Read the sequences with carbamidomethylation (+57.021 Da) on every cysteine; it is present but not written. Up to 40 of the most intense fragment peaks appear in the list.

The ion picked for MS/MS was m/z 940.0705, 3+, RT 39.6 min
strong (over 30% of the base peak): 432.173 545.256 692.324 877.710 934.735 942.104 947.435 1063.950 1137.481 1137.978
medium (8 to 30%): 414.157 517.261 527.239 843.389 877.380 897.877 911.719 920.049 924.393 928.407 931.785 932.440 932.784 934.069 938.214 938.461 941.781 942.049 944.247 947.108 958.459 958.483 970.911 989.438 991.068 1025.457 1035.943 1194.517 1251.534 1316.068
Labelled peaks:
* 843.39 = y_7
* 970.91 = y_16²⁺
* 1063.95 = y_18²⁺
* 1137.48 = y_19²⁺
* 1251.53 = y_21²⁺
* 877.38 = y_22³⁺
* 432.17 = b_4
* 545.26 = b_5
* 692.32 = b_6
* 1025.46 = b_9
* 517.26 = a_5
* 934.07 = parent-H2O³⁺
* 877.71 = y_22³⁺ M+1
* 1137.98 = y_19²⁺ M+1
Peptide call: STQDIFGEFDGKDYDQEYFDGDVK
Confidence in the match: probable, 90%
Mods: none; Molecular formula: C125H172N28O47; Precursor mass error: -1.2 ppm; Backbone bonds with an ion: 8 of 23; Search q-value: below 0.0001; Precursor neutral mass: 2817.190 Da; Order not fixed by the main ion series: S1-T2, G7-E8, D10-E17, Y18-K24

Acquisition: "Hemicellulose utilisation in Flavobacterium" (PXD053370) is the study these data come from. Source species: Flavobacterium sp. F52. Proteins were proteolysed with trypsin. Mass spectrometer used: Orbitrap Fusion.